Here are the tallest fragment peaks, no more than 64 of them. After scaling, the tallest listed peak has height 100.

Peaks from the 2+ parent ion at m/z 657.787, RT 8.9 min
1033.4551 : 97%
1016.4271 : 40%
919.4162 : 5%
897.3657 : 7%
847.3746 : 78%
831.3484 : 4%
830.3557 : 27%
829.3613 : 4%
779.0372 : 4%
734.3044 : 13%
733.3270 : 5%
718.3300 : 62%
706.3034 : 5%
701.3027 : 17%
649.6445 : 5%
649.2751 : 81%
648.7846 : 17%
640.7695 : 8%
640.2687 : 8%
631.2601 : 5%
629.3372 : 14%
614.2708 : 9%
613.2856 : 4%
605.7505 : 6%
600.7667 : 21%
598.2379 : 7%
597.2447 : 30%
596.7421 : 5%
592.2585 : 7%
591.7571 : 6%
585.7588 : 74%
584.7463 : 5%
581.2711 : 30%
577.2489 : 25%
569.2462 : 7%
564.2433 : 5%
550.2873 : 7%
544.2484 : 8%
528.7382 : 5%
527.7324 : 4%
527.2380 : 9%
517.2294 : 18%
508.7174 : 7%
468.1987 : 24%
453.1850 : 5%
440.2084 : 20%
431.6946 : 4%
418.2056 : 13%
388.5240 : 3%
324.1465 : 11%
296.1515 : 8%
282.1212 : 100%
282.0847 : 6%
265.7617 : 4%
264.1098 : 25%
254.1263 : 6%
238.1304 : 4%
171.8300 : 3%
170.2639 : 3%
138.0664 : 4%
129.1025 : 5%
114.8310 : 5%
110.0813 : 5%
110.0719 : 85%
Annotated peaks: 110.0719 imm H; 254.1263 a3; 264.1098 b3-18; 282.1212 b3; 296.1515 int(HW-28); 324.1465 int(HW); 418.2056 y3; 440.2084 a4; 468.1987 b4; 508.7174 y7-17^2; 517.2294 y7^2; 527.2380 b8^2; 564.2433 y4-17; 569.2462 a5; 577.2489 y8-17^2; 581.2711 y4; 585.7588 y8^2; 591.7571 b9^2; 592.2585 b9^2 13C; 597.2447 b5; 605.7505 y9-17^2; 614.2708 y9^2; 648.7846 parent-18^2; 649.2751 parent-17^2; 701.3027 y5-17; 718.3300 y5; 734.3044 b6; 829.3613 y6-18; 830.3557 y6-17; 847.3746 y6; 897.3657 b7; 1016.4271 y7-17; 1033.4551 y7
Candidate: SGHWEHYREN (prob. 0.99)
Modifications: none | Monoisotopic mass: 1313.5537 Da | Share of listed intensity explained: 84% | Cleavages seen: 9 of 9 | Precursor neutral mass: 1313.559 Da | Peptide ends: one end was not made by the enzyme | Residues the ladder does not order: none

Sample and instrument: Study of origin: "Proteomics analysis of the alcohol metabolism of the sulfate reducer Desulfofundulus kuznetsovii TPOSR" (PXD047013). The analysed material came from Desulfofundulus sp. TPOSR. Sample details: strain: TPOSR (DSM 110707); genome: GCF_011393055.1; material: cells; time: mid-exponential phase. The proteins had been digested by trypsin. Spectra were acquired by HCD fragmentation; the instrument was Orbitrap Exploris 480.